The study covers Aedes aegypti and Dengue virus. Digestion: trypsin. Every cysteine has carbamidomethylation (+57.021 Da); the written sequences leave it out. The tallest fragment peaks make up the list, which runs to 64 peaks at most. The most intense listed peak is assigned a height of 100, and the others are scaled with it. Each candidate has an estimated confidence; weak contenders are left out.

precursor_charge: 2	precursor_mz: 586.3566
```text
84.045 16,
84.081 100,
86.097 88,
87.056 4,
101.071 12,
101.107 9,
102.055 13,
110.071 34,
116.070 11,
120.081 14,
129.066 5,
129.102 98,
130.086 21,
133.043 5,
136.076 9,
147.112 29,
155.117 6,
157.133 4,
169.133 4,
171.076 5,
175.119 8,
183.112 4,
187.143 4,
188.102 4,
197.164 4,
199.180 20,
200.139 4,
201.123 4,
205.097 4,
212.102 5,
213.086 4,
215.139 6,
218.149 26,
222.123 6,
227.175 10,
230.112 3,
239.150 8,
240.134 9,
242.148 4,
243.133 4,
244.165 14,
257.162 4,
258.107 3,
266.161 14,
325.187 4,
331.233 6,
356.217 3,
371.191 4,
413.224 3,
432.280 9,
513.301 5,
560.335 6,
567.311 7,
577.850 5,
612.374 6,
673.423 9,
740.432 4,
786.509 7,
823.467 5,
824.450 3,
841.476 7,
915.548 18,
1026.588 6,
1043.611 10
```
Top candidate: KQELLQTIAK 0.99
PTMs: none
Monoisotopic mass: 1170.6972 Da
Intensity explained: 69%
Bonds covered: 9 of 9
Neutral mass: 1170.699 Da
Stretches of unproven order: none
Assignments: 147.112 [y1+]; 218.149 [y2+]; 331.233 [y3+]; 432.280 [y4+]; 560.335 [y5+]; 673.423 [y6+]; 786.509 [y7+]; 915.548 [y8+]; 1043.611 [y9+]; 257.162 [b2+]; 612.374 [b5+]; 740.432 [b6+]; 841.476 [b7+]; 513.301 [b9++]; 129.102 [y1-H2O+]; 130.086 [y1-NH3+]; 200.139 [y2-H2O+]; 201.123 [y2-NH3+]; 1026.588 [y9-NH3+]; 239.150 [b2-H2O+]; 240.134 [b2-NH3+]; 823.467 [b7-H2O+]; 824.450 [b7-NH3+]; 101.107 [a1+]; 356.217 [int. ELL]; 371.191 [int. QEL]; 84.045 [imm E-H2O]; 84.081 [imm K-NH3]; 86.097 [imm L/I]; 101.071 [imm Q]; 102.055 [imm E]